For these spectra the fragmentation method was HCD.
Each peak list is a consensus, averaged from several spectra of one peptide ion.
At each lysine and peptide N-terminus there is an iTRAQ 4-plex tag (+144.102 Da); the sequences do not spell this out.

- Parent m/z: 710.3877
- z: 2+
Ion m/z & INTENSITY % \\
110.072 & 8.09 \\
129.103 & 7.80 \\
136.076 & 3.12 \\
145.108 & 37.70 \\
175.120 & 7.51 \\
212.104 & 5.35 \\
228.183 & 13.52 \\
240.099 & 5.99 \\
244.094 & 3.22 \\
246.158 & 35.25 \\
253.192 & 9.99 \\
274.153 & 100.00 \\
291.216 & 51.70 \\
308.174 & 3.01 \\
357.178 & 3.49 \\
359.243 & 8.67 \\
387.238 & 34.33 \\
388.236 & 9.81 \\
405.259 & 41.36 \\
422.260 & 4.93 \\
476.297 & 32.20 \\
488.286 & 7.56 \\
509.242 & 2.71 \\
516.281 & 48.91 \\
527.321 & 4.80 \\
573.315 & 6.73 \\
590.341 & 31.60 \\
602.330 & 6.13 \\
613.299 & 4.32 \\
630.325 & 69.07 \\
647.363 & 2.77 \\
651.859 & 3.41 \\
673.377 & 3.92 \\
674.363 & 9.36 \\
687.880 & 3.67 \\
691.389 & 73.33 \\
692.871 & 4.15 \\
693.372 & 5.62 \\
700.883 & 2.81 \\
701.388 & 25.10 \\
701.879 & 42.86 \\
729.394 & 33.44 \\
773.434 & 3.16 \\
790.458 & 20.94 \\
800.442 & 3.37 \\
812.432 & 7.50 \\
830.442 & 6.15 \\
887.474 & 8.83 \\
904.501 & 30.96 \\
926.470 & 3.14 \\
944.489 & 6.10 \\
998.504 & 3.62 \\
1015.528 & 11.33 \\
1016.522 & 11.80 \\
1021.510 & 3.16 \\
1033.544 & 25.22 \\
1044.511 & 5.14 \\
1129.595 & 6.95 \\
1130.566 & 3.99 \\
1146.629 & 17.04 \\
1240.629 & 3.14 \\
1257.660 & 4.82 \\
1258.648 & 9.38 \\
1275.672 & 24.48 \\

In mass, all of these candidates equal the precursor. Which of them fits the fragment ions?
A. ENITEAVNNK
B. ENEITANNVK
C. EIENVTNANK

Answer C: EIENVTNANK.

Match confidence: 0.99
Peak assignments: y1 (291.22); y2 (405.26); y3 (476.30); y4 (590.34); y5 (691.39); y6 (790.46); y7 (904.50); y8 (1033.54); y9 (1146.63); b1 (274.15); b2 (387.24); b3 (516.28); b4 (630.33); b5 (729.39); b6 (830.44); b7 (944.49); b8 (1015.53); y2-NH3 (388.24); y4-NH3 (573.32); y5-H2O (673.38); y5-NH3 (674.36); y6-NH3 (773.43); y7-NH3 (887.47); y8-NH3 (1016.52); b4-NH3 (613.30); b6-H2O (812.43); b7-H2O (926.47); b8-NH3 (998.50); a1 (246.16); a2 (359.24); a3 (488.29); a4 (602.33); precursor-H2O++ (701.39); precursor-NH3++ (701.88); internal EN (244.09); internal IEN (357.18); intact tag (145.11)